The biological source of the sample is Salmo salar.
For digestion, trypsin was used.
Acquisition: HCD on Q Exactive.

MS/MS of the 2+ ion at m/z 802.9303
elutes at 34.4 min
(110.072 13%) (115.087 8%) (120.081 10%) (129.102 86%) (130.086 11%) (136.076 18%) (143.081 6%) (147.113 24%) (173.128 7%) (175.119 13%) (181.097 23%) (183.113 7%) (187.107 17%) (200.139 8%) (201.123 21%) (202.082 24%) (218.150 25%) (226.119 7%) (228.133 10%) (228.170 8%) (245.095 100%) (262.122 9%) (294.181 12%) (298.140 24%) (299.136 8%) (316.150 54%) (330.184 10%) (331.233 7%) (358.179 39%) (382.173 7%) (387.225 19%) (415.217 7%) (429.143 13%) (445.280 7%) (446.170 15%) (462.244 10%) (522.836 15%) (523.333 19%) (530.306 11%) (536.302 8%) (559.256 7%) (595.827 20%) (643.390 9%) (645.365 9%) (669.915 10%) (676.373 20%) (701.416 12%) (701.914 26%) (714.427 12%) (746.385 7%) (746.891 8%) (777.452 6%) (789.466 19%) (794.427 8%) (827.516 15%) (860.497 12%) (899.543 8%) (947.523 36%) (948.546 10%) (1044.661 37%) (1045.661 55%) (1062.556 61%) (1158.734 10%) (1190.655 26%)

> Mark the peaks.
173.128 -> a2; 175.119 -> y1; 183.113 -> b2-H2O; 201.123 -> b2; 298.140 -> b3-H2O; 316.150 -> b3; 387.225 -> a4; 415.217 -> b4; 462.244 -> y3; 595.827 -> y10^2+; 645.365 -> y11^2+; 676.373 -> y5; 746.385 -> y13^2+; 746.891 -> y13^2+ iso1; 789.466 -> y6; 794.427 -> prec-NH3^2+; 860.497 -> y7; 947.523 -> y8; 1062.556 -> y9; 1190.655 -> y10

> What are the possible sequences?
ISDVKDSAITLTWR [0.90]
Looks chimeric with: SNPM[+15.9949]LPPHVVLAIAK (2+), giving 147.113 -> y1; 202.082 -> b2; 218.150 -> y2; 299.136 -> b3; 331.233 -> y3; 446.170 -> b4; 559.256 -> b5; 1044.661 -> y10